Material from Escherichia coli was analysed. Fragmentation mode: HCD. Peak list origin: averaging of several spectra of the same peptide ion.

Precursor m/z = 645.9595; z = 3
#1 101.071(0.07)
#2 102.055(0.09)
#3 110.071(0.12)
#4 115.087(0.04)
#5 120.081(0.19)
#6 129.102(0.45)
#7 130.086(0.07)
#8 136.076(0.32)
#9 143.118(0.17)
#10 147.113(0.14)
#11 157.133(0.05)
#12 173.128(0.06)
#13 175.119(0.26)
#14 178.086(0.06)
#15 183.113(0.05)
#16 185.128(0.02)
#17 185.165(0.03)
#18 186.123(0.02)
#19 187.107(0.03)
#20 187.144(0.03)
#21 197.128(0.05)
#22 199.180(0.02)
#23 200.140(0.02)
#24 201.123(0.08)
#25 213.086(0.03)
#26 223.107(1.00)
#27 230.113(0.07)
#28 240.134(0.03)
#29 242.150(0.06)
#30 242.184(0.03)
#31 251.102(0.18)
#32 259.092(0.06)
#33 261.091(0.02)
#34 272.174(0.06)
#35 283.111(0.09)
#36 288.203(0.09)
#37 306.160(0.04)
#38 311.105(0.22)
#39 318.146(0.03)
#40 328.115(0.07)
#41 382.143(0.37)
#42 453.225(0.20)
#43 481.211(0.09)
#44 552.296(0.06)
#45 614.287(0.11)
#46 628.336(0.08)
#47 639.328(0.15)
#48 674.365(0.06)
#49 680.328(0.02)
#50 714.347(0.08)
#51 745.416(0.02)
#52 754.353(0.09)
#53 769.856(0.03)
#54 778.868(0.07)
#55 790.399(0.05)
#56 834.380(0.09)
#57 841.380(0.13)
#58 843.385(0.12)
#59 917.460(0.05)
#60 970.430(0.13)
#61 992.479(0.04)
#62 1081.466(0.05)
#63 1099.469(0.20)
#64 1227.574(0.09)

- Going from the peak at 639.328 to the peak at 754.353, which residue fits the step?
  The gap is 115.025, which matches aspartate (D), residue mass 115.027.

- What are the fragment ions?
  y1+ (175.12); y2+ (306.16); y3+ (453.23); y4+ (552.30); y5+ (639.33); y6+ (754.35); y7+ (841.38); y8+ (970.43); y9+ (1099.47); y10+ (1227.57); y10++ (614.29); y12++ (714.35); y13++ (778.87); y14++ (843.39); b2+ (251.10); y9-H2O+ (1081.47); y13-H2O++ (769.86); y14-H2O++ (834.38); a2+ (223.11); int SL-CO (173.13); int SL-H2O (183.11); int SV (187.11); int SL (201.12); int LK (242.18); int EE (259.09); immonium E (102.06); immonium F (120.08); immonium Y (136.08)

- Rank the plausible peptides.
  SYEESLKEESDSVFMR
Probability: 99%

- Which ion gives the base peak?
  mz=223.107; ion=a2+; description=the first 2 residues (SY), charge 1+, minus CO

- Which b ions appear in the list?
  b2.